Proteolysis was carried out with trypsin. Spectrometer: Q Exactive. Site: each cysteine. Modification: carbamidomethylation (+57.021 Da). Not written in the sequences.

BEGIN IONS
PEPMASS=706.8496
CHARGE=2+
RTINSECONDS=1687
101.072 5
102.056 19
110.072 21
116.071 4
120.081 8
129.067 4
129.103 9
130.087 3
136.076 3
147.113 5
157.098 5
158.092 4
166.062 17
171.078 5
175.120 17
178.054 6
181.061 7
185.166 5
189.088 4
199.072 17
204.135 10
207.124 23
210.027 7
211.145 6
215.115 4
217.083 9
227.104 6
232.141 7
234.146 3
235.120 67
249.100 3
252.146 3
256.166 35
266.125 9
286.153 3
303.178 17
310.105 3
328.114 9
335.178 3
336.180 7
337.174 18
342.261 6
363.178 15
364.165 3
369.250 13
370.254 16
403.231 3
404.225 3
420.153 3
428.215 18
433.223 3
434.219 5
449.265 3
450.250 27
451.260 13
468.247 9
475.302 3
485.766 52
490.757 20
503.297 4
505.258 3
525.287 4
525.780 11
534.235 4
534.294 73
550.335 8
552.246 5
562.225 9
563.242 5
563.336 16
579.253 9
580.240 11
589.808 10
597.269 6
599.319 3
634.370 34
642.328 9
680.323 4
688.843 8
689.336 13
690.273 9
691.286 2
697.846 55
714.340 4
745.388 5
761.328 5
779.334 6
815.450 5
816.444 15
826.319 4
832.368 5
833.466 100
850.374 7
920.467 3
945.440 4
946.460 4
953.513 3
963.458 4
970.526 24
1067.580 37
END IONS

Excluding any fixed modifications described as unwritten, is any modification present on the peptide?
No modification to report.

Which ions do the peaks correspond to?
- 175.120: y1
- 232.141: y2
- 303.178: y3
- 450.250: y4
- 563.336: y5
- 634.370: y6
- 833.466: y8
- 970.526: y9
- 485.766: y9++
- 1067.580: y10
- 534.294: y10++
- 642.328: y12++
- 217.083: b2
- 580.240: b5
- 779.334: b7
- 850.374: b8
- 963.458: b9
- 158.092: y1-NH3
- 215.115: y2-NH3
- 286.153: y3-NH3
- 433.223: y4-NH3
- 816.444: y8-NH3
- 525.780: y10-NH3++
- 589.808: y11-H2O++
- 199.072: b2-H2O
- 328.114: b3-H2O
- 562.225: b5-H2O
- 761.328: b7-H2O
- 832.368: b8-H2O
- 945.440: b9-H2O
- 102.056: a1
- 189.088: a2
- 552.246: a5
- 697.846: precursor-H2O++
- 129.067: internal AG
- 207.124: internal PH-CO
- 227.104: internal EP
- 235.120: internal PH
- 256.166: internal AAL
- 266.125: internal HQ
- 363.178: internal PHQ
- 364.165: internal EPH
- 434.219: internal PHQA
- 505.258: internal PHQAA
- 101.072: imm. Q
- 110.072: imm. H
- 120.081: imm. F

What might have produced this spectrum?
1. ESEPHQAALFAGR | 99%

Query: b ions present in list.
b2, b5, b7, b8 and b9.

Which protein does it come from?
DUF410 domain-containing protein (FUG_LOCUS122042, A0A2H3HJF5, Gibberella zeae), residues 170 to 182.

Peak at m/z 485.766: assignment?
m/z 485.766: y9++, the last 9 residues (HQAALFAGR), charge 2+.